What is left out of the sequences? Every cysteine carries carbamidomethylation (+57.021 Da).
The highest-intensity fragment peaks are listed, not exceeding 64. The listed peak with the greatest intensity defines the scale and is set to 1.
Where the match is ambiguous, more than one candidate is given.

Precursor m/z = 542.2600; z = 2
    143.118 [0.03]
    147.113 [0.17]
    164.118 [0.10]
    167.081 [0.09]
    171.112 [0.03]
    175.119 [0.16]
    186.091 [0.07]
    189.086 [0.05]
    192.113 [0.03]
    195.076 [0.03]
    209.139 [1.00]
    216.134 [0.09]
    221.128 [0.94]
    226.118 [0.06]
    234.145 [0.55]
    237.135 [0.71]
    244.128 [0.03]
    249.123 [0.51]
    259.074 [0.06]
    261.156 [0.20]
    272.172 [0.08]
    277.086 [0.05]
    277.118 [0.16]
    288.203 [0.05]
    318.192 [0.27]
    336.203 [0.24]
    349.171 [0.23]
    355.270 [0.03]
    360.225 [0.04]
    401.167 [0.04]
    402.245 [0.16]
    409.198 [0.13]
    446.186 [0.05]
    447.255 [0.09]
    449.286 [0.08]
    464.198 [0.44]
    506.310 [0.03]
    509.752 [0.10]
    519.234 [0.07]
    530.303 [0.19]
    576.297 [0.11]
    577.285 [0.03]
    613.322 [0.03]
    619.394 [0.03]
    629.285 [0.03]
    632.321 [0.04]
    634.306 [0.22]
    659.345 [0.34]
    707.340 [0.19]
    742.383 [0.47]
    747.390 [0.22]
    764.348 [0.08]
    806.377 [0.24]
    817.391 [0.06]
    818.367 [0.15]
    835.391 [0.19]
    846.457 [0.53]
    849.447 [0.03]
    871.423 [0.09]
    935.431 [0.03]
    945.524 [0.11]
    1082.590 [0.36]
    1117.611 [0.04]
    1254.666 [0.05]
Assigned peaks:
147.113  y1 +K
261.156  y2 +N
360.225  y3 +V
447.255  y4 +S
576.297  y5 +E
707.340  y6 +M
835.391  y7 +Q
249.123  b2 +TF
244.128  y2-NH3
817.391  y7-H2O
818.367  y7-NH3
409.198  y7-H2O++
221.128  a2
Proposed peptide: TFQMESVNK
Match probability: 0.99
Mods: none
Calculated monoisotopic mass: 1082.5066 Da
Intensity explained: 25%
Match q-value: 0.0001
Protein match: A-to-I RNA editing regulator adr-1 (adr-1, Q9U3D6)
Residues: 215-223
Protein's organism: Caenorhabditis elegans
Observed mass: 1082.505 Da

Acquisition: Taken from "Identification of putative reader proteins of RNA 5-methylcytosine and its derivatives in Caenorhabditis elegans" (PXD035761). Sample source (organism): Caenorhabditis elegans. Recorded for this sample: material: whole worm lysate, RNA bait pulldown; time: gravid adult; medium: NGM plates with E. coli HB101. Peptides were generated by digestion with trypsin. MS instrument: Q Exactive. These are deconvoluted peaks, so an ion of higher charge, the precursor included, can appear at its 1+ m/z.